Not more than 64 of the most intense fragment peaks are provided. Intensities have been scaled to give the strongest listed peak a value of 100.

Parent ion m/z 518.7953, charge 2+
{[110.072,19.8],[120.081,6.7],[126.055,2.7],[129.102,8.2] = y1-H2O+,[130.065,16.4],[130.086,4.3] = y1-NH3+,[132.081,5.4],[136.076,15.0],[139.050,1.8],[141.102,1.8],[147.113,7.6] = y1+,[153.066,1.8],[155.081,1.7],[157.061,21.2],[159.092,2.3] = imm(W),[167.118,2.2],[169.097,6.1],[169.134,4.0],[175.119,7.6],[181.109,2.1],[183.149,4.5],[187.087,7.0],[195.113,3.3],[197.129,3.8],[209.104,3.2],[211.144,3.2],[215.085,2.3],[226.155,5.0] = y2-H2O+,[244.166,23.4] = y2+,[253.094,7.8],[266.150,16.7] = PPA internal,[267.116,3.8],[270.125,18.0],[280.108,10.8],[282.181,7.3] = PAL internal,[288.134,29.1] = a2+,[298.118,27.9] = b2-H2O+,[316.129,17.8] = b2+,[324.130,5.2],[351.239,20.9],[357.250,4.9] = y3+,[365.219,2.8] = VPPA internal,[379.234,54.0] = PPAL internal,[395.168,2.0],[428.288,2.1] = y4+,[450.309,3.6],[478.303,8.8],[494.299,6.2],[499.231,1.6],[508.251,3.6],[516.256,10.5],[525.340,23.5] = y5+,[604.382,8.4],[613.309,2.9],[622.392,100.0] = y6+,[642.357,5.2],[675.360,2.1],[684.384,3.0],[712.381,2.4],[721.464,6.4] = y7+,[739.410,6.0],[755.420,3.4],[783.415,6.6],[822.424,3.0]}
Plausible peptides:
- EWVPPALPK - 99%
Modified residues: none
Calculated mass: 1035.5753 Da
Mass error: +0.7 ppm
Bond coverage: 7 of 8
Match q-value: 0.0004
Residues the ladder does not order: E1-W2

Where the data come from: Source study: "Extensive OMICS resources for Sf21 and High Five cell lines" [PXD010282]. Species listed for the study: Spodoptera frugiperda and Trichoplusia ni. Sample details: strain: Sf21; material: cells; extract: tryptic peptides, high pH reversed-phase prefractionated; method: MaxQuant Andromeda peak list, HCD FTMS. Digestion: trypsin. These are deconvoluted peaks, so an ion of higher charge, the precursor included, can appear at its 1+ m/z.